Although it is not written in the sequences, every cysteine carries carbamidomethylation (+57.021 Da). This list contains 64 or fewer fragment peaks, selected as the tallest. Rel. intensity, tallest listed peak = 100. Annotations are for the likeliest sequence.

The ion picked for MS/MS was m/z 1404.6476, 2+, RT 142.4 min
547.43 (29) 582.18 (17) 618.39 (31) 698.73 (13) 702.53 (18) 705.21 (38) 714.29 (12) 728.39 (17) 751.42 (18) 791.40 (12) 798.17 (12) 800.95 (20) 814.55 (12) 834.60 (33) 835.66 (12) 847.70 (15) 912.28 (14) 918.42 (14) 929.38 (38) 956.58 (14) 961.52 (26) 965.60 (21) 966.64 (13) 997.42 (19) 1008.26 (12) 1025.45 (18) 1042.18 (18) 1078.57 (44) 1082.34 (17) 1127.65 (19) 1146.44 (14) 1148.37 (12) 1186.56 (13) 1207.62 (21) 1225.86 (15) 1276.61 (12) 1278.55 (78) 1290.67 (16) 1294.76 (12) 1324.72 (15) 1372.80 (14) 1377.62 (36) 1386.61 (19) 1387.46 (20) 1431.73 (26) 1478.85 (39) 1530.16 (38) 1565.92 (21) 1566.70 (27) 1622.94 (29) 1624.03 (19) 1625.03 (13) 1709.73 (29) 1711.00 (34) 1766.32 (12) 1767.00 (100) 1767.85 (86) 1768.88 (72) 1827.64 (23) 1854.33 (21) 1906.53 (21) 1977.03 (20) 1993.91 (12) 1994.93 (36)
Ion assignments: {"547.43": "y5", "618.39": "y6 +A", "705.21": "y7 +S", "834.60": "y8 +E", "965.60": "y9 +M", "1078.57": "y10 +L", "1207.62": "y11 +E", "1278.55": "y12 +A", "1377.62": "y13 +V", "1478.85": "y14 +T", "1565.92": "y15 +S", "1622.94": "y16 +G", "1709.73": "y17 +S", "1767.00": "y18 +G", "1993.91": "y20 +NI", "929.38": "b7", "1186.56": "b10 +IGS", "1431.73": "b13 +GST", "1977.03": "y20-NH3", "798.17": "b6-NH3", "912.28": "b7-NH3", "1025.45": "b8-NH3", "1082.34": "b9-NH3", "835.66": "y8+i", "966.64": "y9+i", "1624.03": "y16+i", "1767.85": "y18+i"}
Proposed peptides:
#1 YM(+15.99)M(+15.99)DQNNIGSGSTVAELMESASISLK 99%
Modified residues: oxidation on M2 and oxidation on M3
Elemental formula: C115H190N30O45S3
Precursor error: +5.1 ppm
Explained intensity: 54%
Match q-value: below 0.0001
From protein: Methyl-accepting chemotaxis protein I (tsr, P02942)
Taxon: Escherichia coli
Neutral mass: 2807.281 Da
Order taken from the database: Y1-N6, S22-K26

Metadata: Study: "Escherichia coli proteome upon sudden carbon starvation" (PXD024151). Material from Escherichia coli was analysed. Experimental condition: material: cells. Peptides were produced with trypsin as the protease. Which instrument and fragmentation? LTQ Orbitrap Elite and CID. Fragment m/z values are accurate only to about 0.5.